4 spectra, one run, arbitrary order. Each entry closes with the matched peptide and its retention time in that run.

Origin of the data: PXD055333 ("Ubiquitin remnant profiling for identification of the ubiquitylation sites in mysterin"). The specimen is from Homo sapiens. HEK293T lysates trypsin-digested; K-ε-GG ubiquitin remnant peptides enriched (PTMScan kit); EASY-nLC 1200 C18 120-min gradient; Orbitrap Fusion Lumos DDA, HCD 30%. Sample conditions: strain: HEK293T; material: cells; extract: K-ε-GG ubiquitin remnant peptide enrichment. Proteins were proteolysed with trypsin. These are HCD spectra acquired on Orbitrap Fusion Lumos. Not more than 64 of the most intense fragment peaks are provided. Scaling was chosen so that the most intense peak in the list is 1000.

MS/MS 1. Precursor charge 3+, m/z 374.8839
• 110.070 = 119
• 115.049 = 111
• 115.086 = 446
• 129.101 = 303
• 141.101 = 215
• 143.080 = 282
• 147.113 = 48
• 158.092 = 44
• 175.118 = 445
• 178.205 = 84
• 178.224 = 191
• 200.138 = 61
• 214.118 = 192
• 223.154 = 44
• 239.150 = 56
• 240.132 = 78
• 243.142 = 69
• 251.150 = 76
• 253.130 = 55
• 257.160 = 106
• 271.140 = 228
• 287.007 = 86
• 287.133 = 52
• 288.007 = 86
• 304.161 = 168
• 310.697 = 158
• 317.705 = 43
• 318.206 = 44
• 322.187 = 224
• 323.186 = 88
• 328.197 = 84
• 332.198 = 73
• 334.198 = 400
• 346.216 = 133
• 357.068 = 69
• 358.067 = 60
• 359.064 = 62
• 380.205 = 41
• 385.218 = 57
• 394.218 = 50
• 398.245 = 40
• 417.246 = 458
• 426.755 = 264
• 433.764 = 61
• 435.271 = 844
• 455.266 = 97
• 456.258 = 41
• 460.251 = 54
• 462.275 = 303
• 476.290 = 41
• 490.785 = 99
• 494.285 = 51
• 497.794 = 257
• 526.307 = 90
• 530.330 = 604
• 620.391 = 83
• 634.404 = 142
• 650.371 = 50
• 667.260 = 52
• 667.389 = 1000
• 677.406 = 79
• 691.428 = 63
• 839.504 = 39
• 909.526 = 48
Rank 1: AAAK(gg)HLIER (prob. 0.99)
Peak assignments:
667.389,y5
530.330,y4
417.246,y3
115.086,a2
175.118,y1
334.198,y5^2
143.080,b2
214.118,b3
304.161,y2
110.070,immonium H
490.785,y7^2
455.266,y6^2
526.307,y8^2
251.150,HL internal
385.218,AAK(gg) internal
287.133,y2-NH3
909.526,y6
223.154,HL-CO internal
158.092,y1-NH3
456.258,b4
380.205,K(gg)H internal
Recorded at 32.4 min

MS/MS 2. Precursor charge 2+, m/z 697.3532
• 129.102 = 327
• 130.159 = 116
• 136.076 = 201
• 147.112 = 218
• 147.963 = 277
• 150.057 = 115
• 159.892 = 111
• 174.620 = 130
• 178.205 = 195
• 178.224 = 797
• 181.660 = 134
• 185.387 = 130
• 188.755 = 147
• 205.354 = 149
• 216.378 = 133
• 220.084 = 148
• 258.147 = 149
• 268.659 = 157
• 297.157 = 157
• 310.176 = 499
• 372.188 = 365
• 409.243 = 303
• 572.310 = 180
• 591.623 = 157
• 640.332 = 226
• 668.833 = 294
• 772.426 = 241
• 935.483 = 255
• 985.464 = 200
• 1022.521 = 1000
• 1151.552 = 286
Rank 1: K(gg)ESYSIYVYK (prob. 0.99)
Peak assignments:
1022.521,y8
310.176,y2
372.188,b2
129.102,y1-H2O
409.243,y3
1151.552,y9
935.483,y7
772.426,y6
147.112,y1
136.076,immonium Y
985.464,b7
572.310,y4
Recorded at 52.5 min

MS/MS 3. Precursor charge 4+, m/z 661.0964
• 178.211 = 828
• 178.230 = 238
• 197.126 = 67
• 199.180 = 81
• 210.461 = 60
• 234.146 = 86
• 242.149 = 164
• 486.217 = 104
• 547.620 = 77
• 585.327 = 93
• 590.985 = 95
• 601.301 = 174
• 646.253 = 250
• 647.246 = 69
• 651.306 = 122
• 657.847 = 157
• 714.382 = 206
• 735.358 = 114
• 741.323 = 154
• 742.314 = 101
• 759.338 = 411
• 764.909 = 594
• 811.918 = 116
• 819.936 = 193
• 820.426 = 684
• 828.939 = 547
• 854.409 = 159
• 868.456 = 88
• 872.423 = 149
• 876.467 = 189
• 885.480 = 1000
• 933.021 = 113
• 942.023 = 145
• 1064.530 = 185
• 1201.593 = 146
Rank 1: QLEDC(cam)LILQTLLHSK(gg)GNTQTSK (prob. 0.98)
Peak assignments:
885.480,y15^2
820.426,y14-NH3^2
764.909,y13^2
828.939,y14^2
759.338,b6
646.253,b5
714.382,y12^2
819.936,y14-H2O^2
876.467,y15-H2O^2
1064.530,y9
601.301,y10^2
242.149,b2
854.409,b7-H2O
657.847,y11^2
741.323,b6-H2O
872.423,b7
1201.593,y10
942.023,y16^2
735.358,y7
933.021,y16-H2O^2
486.217,b4
742.314,b6-NH3
234.146,y2
Recorded at 79.9 min

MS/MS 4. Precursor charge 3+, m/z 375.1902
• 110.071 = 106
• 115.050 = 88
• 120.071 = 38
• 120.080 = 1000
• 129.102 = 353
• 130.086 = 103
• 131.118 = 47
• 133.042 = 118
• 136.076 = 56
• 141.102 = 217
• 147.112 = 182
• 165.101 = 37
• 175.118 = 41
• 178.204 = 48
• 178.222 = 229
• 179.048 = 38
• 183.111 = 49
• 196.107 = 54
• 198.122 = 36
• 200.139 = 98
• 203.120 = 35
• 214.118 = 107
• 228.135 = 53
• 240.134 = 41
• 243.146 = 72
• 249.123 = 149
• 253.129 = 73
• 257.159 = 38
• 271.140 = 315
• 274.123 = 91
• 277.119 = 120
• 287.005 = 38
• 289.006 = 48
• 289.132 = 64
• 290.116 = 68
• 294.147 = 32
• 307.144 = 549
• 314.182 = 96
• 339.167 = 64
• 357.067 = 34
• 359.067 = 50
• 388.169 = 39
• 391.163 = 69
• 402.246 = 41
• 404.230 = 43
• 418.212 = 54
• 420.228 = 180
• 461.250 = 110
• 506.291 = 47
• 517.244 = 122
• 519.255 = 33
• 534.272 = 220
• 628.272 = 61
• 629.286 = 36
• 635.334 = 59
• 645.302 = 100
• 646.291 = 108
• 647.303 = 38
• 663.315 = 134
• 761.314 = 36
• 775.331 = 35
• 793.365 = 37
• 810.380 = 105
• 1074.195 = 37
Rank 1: AK(gg)FENLC(cam)K (prob. 0.99)
Peak assignments:
120.080,immonium F
307.144,y2
129.102,y1-H2O
534.272,y4
147.112,y1
420.228,y3
249.123,FE-CO internal
663.315,y5
517.244,y4-NH3
277.119,FE internal
133.042,immonium C(cam)
461.250,b3
646.291,y5-NH3
810.380,y6
130.086,y1-NH3
645.302,y5-H2O
200.139,NL-CO internal
314.182,b2
274.123,LC(cam) internal
391.163,FEN internal
290.116,y2-NH3
289.132,y2-H2O
228.135,NL internal
793.365,y6-NH3
519.255,K(gg)FE internal
Recorded at 39.8 min